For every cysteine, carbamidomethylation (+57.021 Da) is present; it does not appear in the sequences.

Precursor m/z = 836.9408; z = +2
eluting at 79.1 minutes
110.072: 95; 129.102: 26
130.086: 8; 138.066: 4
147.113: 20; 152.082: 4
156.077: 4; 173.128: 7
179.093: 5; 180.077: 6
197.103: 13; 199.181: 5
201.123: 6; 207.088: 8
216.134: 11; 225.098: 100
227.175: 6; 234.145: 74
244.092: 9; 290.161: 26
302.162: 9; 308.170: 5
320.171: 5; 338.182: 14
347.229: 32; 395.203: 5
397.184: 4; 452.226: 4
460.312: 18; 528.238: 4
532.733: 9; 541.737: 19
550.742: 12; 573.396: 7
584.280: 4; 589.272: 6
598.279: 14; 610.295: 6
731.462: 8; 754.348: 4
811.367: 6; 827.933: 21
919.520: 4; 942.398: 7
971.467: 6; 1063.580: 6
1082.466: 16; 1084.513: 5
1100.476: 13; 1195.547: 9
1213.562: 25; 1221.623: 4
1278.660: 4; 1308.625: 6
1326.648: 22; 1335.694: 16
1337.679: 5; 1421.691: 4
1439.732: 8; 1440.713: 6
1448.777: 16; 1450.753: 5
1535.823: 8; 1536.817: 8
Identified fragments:
147.113	y1 +K
234.145	y2 +S
347.229	y3 +I
460.312	y4 +L
573.396	y5 +L
731.462	y7 +GT
919.520	y9 +GM
1063.580	y11 +GS
1278.660	y14 +GGT
1335.694	y15 +G
1448.777	y16 +L
225.098	b2 +HS
338.182	b3 +L
395.203	b4 +G
452.226	b5 +G
610.295	b7 +GT
754.348	b9 +GS
811.367	b10 +G
1100.476	b13 +MGT
550.742	b13++
1213.562	b14 +L
1326.648	b15 +L
1439.732	b16 +I
129.102	y1-H2O
130.086	y1-NH3
216.134	y2-H2O
207.088	b2-H2O
320.171	b3-H2O
397.184	b10-H2O++
1082.466	b13-H2O
541.737	b13-H2O++
1195.547	b14-H2O
598.279	b14-H2O++
1308.625	b15-H2O
197.103	a2
827.933	parent-H2O++
173.128	int(SL-CO)
199.181	int(LL-CO)
201.123	int(SL)
227.175	int(LL)
110.072	immonium H
Interpretation: HSLGGGTGSGMGTLLISK, 99%
Mods: none
Error: +3.4 ppm
Bonds covered: 13 of 17
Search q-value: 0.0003
Observed mass: 1671.867 Da
Peptide ends: one end was not made by the enzyme
Order not fixed by the main ion series: H1-S2, G6-T7, G8-S9, G12-T13

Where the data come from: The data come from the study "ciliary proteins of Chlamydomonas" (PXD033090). The sample analysed here came from Chlamydomonas reinhardtii. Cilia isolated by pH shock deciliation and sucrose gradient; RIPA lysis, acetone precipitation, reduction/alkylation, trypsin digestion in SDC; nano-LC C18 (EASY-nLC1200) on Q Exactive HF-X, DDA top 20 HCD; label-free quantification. Sample conditions: strain: 21gr (CC-1690, mt+); genotype: wild type; material: cilia. Peptides were generated by digestion with trypsin. Ion dissociation was performed by HCD.